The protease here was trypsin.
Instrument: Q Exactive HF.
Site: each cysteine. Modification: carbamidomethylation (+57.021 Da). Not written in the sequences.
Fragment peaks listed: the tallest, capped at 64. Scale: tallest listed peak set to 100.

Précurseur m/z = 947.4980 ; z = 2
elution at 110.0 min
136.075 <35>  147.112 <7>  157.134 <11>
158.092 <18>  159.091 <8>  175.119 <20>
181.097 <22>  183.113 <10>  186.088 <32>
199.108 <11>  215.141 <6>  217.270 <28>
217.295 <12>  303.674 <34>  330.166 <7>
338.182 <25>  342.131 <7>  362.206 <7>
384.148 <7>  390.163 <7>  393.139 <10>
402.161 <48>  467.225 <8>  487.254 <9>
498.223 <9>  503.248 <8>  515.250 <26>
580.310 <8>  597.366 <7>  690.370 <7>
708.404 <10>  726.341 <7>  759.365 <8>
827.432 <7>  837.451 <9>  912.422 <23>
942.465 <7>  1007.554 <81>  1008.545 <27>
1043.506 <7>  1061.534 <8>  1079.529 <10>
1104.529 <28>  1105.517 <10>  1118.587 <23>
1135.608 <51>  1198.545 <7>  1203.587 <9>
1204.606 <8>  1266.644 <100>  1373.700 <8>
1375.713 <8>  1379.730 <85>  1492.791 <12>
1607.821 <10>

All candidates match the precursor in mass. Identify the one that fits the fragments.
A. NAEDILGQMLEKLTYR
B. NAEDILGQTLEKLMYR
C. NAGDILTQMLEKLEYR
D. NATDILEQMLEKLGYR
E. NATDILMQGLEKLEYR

The peptide is NATDILMQGLEKLEYR (E). b and y ions matched in the spectrum: 3 for A, 4 for B, 7 for C, 10 for D and 17 for E.

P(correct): 90%
Fragment assignments: 175.119 -> y1+ | 338.182 -> y2+ | 467.225 -> y3+ | 580.310 -> y4+ | 708.404 -> y5+ | 837.451 -> y6+ | 1007.554 -> y8+ | 1135.608 -> y9+ | 1266.644 -> y10+ | 1379.730 -> y11+ | 690.370 -> y11++ | 1492.791 -> y12+ | 1607.821 -> y13+ | 186.088 -> b2+ | 402.161 -> b4+ | 515.250 -> b5+ | 759.365 -> b7+ | 1118.587 -> y9-NH3+ | 384.148 -> b4-H2O+ | 498.223 -> b5-NH3+ | 158.092 -> a2+ | 487.254 -> a5+ | 330.166 -> internal TDI | 136.075 -> immonium Y